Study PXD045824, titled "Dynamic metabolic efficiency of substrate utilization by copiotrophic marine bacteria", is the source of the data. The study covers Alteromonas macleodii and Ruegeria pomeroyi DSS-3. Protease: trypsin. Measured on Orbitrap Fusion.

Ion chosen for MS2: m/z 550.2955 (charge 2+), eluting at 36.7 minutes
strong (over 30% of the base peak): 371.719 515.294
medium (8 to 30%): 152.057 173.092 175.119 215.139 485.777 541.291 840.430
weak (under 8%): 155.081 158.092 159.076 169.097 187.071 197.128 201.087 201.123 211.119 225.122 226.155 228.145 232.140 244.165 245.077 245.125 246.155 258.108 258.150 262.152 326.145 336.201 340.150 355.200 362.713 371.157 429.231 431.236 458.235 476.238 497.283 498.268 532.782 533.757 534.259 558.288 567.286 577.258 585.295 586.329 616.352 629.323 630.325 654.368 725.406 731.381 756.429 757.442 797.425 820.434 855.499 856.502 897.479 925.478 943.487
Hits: {"ELDARPGVSR": "confident, 99%"}
Modifications: none
Error: -1.6 ppm
Explained intensity: 70%
Bonds covered: 7 of 9
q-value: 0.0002
Protein match: Glutathione S-transferase family protein (SPO0953, Q5LUU9)
Residues: 246-255
Taxon: Ruegeria pomeroyi
Neutral mass: 1098.576 Da
Order not shown by the fragments: P6-V8
Assignments: int PG = 155.081, y1-NH3 = 158.092, int DA-CO = 159.076, y1 = 175.119, int DA = 187.071, a2 = 215.139, b2-H2O = 225.122, int AR = 228.145, y2-NH3 = 245.125, y5++ = 258.150, y2 = 262.152, y6++ = 336.201, b3-H2O = 340.150, y7-H2O++ = 362.713, y7++ = 371.719, y8++ = 429.231, y9++ = 485.777, y5-H2O = 497.283, y5-NH3 = 498.268, y5 = 515.294, precursor-H2O++ = 541.291, b5-H2O = 567.286, b5 = 585.295, y6-NH3 = 654.368, y7-NH3 = 725.406, b8-H2O = 820.434, y8-NH3 = 840.430, a9 = 897.479, b9 = 925.478